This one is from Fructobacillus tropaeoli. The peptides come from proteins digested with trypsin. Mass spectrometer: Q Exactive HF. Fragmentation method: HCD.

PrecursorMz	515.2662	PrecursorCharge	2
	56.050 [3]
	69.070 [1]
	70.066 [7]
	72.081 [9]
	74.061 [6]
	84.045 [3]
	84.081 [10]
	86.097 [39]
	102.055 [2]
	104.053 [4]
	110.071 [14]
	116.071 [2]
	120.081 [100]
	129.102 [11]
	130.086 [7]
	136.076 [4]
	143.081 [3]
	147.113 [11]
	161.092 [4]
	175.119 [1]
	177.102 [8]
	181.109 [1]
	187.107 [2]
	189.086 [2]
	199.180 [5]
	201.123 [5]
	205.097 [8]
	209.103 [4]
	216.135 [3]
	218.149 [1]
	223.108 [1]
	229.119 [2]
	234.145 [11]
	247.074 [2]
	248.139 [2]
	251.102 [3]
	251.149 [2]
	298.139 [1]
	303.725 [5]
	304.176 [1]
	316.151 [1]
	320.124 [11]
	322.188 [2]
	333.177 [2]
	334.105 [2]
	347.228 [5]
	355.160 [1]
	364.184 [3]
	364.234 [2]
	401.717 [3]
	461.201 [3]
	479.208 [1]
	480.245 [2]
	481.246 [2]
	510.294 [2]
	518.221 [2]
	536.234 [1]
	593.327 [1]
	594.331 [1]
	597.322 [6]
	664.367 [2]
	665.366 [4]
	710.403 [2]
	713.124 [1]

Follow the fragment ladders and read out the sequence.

With m/z 515.2662 and charge 2+, the precursor has a neutral mass of 1028.518 Da.

y-ion series, C-terminus onward, starting at 19.018 (water plus a proton):
y1 147.113: +128.095 = K
y2 234.145: +87.032 = S
y3 347.228: +113.083 = L/I
y4 510.294: +163.066 = Y
y5 597.322: +87.028 = S
y6 710.403: +113.081 = L/I
What is left from the last y ion to MH+: 319.12 = residues not identified by this step

The b-ion series, read from the N-terminus, with a start of 1.007 (one proton):
b2 205.097: +204.090 = possibly F + G
b3 320.124: +115.027 = D

Together the steps give (204.090 Da)DLSYLSK, with each open stretch written as its mass. Any L could be I.

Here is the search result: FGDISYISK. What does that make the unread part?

FG weighs 204.090, for the gap of 204.090.
Calculated mass 1028.518 Da; observed 1028.518 Da.

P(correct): 0.99
Annotation: 147.113 (y1), 234.145 (y2), 347.228 (y3), 510.294 (y4), 597.322 (y5), 710.403 (y6), 205.097 (b2), 320.124 (b3), 129.102 (y1-H2O), 130.086 (y1-NH3), 216.135 (y2-H2O), 177.102 (a2), 201.123 (IS internal), 223.108 (SY-CO internal), 229.119 (DI internal), 251.102 (SY internal), 298.139 (DIS-H2O internal), 316.151 (DIS internal), 364.184 (ISY internal), 84.081 (imm K-NH3), 86.097 (imm L/I), 120.081 (imm F), 136.076 (imm Y)
Probably mixed in: LLHAIFGEK, 2+, precursor 514.30. Ions: 333.177 (y3), 364.234 (b3), 480.245 (y4), 593.327 (y5), 664.367 (y6)